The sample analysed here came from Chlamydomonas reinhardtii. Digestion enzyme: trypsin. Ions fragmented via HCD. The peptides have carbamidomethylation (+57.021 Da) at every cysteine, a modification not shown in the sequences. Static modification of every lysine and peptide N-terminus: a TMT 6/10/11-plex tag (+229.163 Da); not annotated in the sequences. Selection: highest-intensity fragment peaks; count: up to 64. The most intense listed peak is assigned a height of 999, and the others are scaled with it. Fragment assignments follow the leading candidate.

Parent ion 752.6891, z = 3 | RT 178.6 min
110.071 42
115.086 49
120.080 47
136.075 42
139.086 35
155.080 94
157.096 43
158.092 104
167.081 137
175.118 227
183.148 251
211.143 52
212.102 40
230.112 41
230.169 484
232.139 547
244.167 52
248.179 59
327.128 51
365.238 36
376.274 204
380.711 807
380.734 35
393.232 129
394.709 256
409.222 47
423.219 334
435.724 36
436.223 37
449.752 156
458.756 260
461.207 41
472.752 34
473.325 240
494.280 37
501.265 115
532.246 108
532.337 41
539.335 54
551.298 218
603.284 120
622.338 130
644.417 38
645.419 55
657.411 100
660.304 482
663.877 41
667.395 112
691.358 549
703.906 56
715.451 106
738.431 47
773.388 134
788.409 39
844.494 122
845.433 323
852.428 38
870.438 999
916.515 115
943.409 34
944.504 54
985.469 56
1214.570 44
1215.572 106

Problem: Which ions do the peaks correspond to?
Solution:
| m/z | ion |
|---|---|
| 136.08 | immonium Y |
| 155.08 | PG internal |
| 157.10 | GV internal |
| 158.09 | y1-17 |
| 175.12 | y1 |
| 183.15 | PL-28 internal |
| 211.14 | PL internal |
| 212.10 | TGA-18 internal |
| 230.11 | TGA internal |
| 230.17 | cleaved tag |
| 232.14 | y2 |
| 365.24 | a1 |
| 393.23 | b1 |
| 435.72 | y9(2+) |
| 436.22 | y9(2+) isotope |
| 461.21 | y4 |
| 494.28 | b2 |
| 532.25 | y5 |
| 551.30 | b3 |
| 603.28 | y6 |
| 622.34 | b4 |
| 660.30 | y7 |
| 691.36 | b5-98 |
| 773.39 | y8 |
| 788.41 | b6-98 |
| 845.43 | b7-98 |
| 852.43 | y9-18 |
| 870.44 | y9 |
| 943.41 | b7 |
| 944.50 | b8-98 |
| 985.47 | y10 |
| 1214.57 | y13 |

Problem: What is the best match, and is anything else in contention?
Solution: YTGAS(+79.97)PGVGATDPLGAANDGR
Estimated confidence: high, 99%
Alternatives: n/a